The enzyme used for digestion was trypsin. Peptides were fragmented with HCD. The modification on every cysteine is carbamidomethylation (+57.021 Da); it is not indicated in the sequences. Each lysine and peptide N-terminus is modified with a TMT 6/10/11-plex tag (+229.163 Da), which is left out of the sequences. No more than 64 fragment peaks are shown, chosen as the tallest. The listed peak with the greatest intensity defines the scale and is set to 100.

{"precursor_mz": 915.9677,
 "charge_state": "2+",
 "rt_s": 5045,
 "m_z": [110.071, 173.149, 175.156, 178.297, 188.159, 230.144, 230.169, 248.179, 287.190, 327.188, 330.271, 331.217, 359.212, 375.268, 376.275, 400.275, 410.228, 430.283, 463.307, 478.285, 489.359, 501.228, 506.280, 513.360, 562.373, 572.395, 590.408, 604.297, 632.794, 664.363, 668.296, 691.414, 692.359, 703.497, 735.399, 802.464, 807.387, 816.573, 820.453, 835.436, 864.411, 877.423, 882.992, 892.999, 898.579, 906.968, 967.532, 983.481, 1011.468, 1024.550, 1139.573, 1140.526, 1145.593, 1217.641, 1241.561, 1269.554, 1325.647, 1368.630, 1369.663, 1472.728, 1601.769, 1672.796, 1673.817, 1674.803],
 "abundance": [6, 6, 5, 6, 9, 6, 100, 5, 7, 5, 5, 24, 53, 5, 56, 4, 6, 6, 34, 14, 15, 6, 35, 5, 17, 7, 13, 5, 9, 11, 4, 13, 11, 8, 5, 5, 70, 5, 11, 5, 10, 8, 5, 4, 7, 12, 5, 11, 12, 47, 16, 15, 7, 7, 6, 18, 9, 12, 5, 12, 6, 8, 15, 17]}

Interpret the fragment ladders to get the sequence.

The neutral mass calculated from the precursor m/z 915.9677 and charge 2+ is 1829.921 Da.

y ions, from the C-terminus, starting at water plus a proton (19.018):
y1 376.275: +357.257 = K(+229.16)
y2 463.307: +87.032 = S
y3 562.373: +99.066 = V
y4 691.414: +129.041 = E
y5 820.453: +129.039 = E
y6 967.532: +147.079 = F
y7 1024.550: +57.018 = G
y8 1139.573: +115.023 = D
y9 1325.647: +186.074 = W
y10 1472.728: +147.081 = F
Mass difference, last y ion to MH+: 358.20 = E with the terminal +229.16

From a start of one proton (1.007), the b ions read from the N-terminal end:
b1 359.212: +358.205 = E with the terminal +229.16
b2 506.280: +147.068 = F
b3 692.359: +186.079 = W
b4 807.387: +115.028 = D
b5 864.411: +57.024 = G
b6 1011.468: +147.057 = F
b7 1140.526: +129.058 = E
b8 1269.554: +129.028 = E
b9 1368.630: +99.076 = V
End of the b ladder to MH+ - H2O: 444.29 = a gap (could be K(+229.16) + S, in either order)

The peptide in the match is EFWDGFEEVSK, at 1829.924 Da by calculation.

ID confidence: very high
Peak annotations: whole tag (230.169), b4 (807.387), y1 (376.275), b1 (359.212), y7 (1024.550), b2 (506.280), y2 (463.307), a1 (331.217), b8 (1269.554), y3 (562.373), y8 (1139.573), b7 (1140.526), a2 (478.285), y4 (691.414), p-H2O 2+ (906.968), b6 (1011.468), b9 (1368.630), y10 (1472.728), b3 (692.359), a6 (983.481), a3 (664.363), y5 (820.453), b5 (864.411), y9 (1325.647), a8 (1241.561), y6 (967.532), y5-H2O (802.464)